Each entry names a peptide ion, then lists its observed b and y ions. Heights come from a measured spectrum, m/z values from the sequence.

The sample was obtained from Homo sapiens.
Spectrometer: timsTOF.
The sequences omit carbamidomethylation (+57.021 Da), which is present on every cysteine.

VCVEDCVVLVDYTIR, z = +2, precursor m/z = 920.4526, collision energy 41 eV
	260.106(449) b2
	359.175(546) b3
	389.251(292) y3
	488.217(315) b4
	552.314(181) y4
	603.244(386) b5
	667.341(999) y5
	763.275(342) b6
	766.409(309) y6
	862.343(97) b7
	879.493(325) y7
	961.412(375) b8
	978.562(369) y8
	1074.496(164) b9
	1077.630(221) y9
	1173.564(117) b10
	1237.661(164) y10
	1352.688(305) y11
	1451.655(332) b12
	1481.730(201) y12
	1580.799(205) y13

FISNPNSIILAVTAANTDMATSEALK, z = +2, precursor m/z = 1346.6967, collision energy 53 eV
	260.197(543) y2
	261.160(538) b2
	331.234(510) y3
	462.235(391) b4
	547.309(212) y5
	648.356(255) y6
	673.330(456) b6
	719.393(179) y7
	760.362(472) b7
	850.434(554) y8
	873.446(999) b8
	965.461(375) y9
	986.531(586) b9
	1066.509(288) y10
	1099.615(418) b10
	1170.652(461) b11
	1180.551(749) y11
	1251.589(179) y12
	1269.720(434) b12
	1322.626(418) y13
	1370.768(179) b13
	1423.673(250) y14
	1441.805(396) b14
	1512.842(141) b15
	1522.742(233) y15
	1593.779(152) y16
	1626.885(255) b16

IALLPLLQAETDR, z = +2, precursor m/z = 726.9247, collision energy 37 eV
	290.146(99) y2
	298.213(345) b3
	391.194(134) y3
	411.297(363) b4
	508.349(149) b5
	520.236(188) y4
	591.273(64) y5
	621.433(81) b6
	719.332(208) y6
	734.517(68) b7
	832.416(211) y7
	862.576(101) b8
	945.500(124) y8
	1042.553(999) y9
	1155.637(175) y10
	1163.703(116) b11
	1268.721(83) y11
	1339.758(208) y12

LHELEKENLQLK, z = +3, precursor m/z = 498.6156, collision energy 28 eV
	251.150(818) b2
	260.197(774) y2
	380.193(756) b3
	388.255(818) y3
	436.764(762) y7^2+
	440.232(774) b7^2+
	493.277(624) b4
	501.285(768) y8^2+
	501.340(593) y4
	553.796(269) b9^2+
	557.827(999) y9^2+
	615.382(431) y5
	617.825(493) b10^2+
	622.320(425) b5
	622.348(868) y10^2+
	674.367(843) b11^2+
	690.878(343) y11^2+
	744.425(169) y6
	750.414(481) b6
	872.520(531) y7
	879.457(319) b7
	993.500(456) b8
	1001.563(400) y8
	1106.584(506) b9
	1234.643(343) b10

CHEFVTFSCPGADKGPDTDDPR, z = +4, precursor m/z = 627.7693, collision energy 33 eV
	272.172(999) y2
	298.097(285) b2
	387.199(317) y3
	387.666(285) b6^2+
	427.139(417) b3
	500.738(73) y9^2+
	502.226(188) y4
	558.252(146) y10^2+
	574.208(151) b4
	593.770(197) y11^2+
	603.273(97) y5
	622.281(368) y12^2+
	670.807(465) y13^2+
	673.276(210) b5
	718.300(214) y6
	750.823(356) y14^2+
	774.324(115) b6
	794.339(290) y15^2+
	815.353(414) y7
	872.374(102) y8
	921.392(158) b7
	1000.469(168) y9
	1008.424(175) b8
	1041.465(180) y19^2+
	1168.455(210) b9
	1186.533(344) y11

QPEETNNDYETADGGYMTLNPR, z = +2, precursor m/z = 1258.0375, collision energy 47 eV
	272.172(999) y2
	386.215(398) y3
	499.299(708) y4
	600.346(640) y5
	731.387(349) y6
	813.337(524) b7
	894.450(310) y7
	928.364(485) b8
	951.472(437) y8
	1008.493(340) y9
	1091.428(912) b9
	1123.520(349) y10
	1194.557(427) y11
	1220.470(524) b10
	1295.605(562) y12
	1424.647(699) y13
	1587.711(262) y14

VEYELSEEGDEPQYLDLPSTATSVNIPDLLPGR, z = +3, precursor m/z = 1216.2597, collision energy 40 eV
	329.193(591) y3
	442.277(334) y4
	634.308(365) b5
	641.362(434) y12^2+
	676.880(308) y13^2+
	767.441(999) y7
	979.425(191) b8
	994.568(261) y9
	1071.576(539) y20^2+
	1180.668(182) y11
	1184.131(343) y22^2+
	1281.716(117) y12
	1334.677(352) y25^2+